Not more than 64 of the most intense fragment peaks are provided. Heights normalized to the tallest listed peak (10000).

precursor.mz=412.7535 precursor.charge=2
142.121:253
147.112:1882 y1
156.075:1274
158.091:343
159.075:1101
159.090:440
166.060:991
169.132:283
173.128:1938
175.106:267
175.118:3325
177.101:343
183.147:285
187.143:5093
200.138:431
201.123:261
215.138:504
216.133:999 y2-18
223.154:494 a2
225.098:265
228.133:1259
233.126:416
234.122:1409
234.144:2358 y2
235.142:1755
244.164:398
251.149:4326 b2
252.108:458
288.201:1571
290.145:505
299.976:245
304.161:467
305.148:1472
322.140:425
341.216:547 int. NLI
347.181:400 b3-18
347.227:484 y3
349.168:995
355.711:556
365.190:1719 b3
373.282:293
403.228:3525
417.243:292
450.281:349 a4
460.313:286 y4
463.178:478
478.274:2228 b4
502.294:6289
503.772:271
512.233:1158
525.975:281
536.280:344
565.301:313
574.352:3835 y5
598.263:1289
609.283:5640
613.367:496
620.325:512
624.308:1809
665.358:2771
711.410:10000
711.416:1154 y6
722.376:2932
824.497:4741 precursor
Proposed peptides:
- LHNLISK (prob. 99%)
Chemical formula: C37H65N11O10
Theoretical neutral mass: 823.4916 Da
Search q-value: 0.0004
From protein: Transformation/transcription domain-associated protein (TRRAP, Q9Y4A5)
Position in protein: 3434-3440
Organism: Homo sapiens
Observed mass: 823.492 Da
Stretches of unproven order: none

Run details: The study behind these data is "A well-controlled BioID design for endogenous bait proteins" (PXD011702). Sample from Homo sapiens. The study develops a BioID proximity-labelling design for endogenous p53 in which a T2A-BirA* module is knocked into the TP53 locus and a base editor converts T2A cleavage into a p53-BirA* fusion, giving isogenic control and bait populations. Endogenous-design samples are compared with forced overexpression of p53-BirA* and parental controls by label-free quantification after doxorubicin treatment, in biological triplicate. Sample details: strain: HCT116; material: cells; treatment: doxorubicin and biotin; dose: doxorubicin 1 µM; biotin 50 µM; time: 24 h; medium: McCoy's 5A with dialyzed FBS; extract: streptavidin enrichment of biotinylated proteins. Protein cleavage by trypsin. Run on Q Exactive. Charge deconvolution was applied to those fragments whose charge was readable.